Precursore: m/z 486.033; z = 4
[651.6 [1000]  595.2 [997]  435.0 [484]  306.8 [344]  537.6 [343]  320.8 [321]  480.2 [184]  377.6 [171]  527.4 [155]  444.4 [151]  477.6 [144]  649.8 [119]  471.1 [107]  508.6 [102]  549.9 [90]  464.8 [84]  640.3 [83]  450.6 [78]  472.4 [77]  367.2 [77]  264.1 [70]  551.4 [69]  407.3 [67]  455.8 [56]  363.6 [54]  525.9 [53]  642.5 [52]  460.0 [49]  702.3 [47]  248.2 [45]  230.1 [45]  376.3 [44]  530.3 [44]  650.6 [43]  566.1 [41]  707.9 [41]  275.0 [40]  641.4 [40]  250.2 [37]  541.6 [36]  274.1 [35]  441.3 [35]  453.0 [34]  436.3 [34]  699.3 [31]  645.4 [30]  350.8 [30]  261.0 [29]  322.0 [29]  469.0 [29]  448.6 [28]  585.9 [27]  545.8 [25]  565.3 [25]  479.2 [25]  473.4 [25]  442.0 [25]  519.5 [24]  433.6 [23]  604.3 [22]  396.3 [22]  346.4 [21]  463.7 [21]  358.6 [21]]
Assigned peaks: 645.4 -> y3, 444.4 -> y6++, 537.6 -> y8++, 595.2 -> y9++, 651.6 -> y10++, 367.2 -> b1, 527.4 -> b2, 640.3 -> b3, 320.8 -> b3++, 377.6 -> b4++, 435.0 -> b5++ or y10+++, 641.4 -> b3 isotope
Peptide call: [+229.1629]-HC[+57.0215]ILDVSGNAIK[+229.1629]R
Assignment confidence: 99%
Modifications: a TMT 6/10/11-plex tag on the N-terminus, carbamidomethylation on C2 and a TMT 6/10/11-plex tag on K12; Formula: C78[13C]8H147N23[15N]2O23S; Monoisotopic mass: 1940.1031 Da; Explained intensity: 57%; Backbone bonds with an ion: 7 of 12; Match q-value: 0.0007; Stretches of unproven order: V6-S7, G8-A10, I11-R13

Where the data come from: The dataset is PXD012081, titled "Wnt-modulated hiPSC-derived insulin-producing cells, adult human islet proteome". Derived from Homo sapiens. Conditions of this sample: run type: fraction series; material: hiPSC-derived pancreatic endocrine cells and adult pancreatic islets (mixed in TMT pool); extract: basic pH reversed-phase peptide fraction. The digest was prepared with trypsin. The instrument in this experiment was Orbitrap Fusion; ions were fragmented by CID. Expect fragment mass errors of up to 0.5 m/z.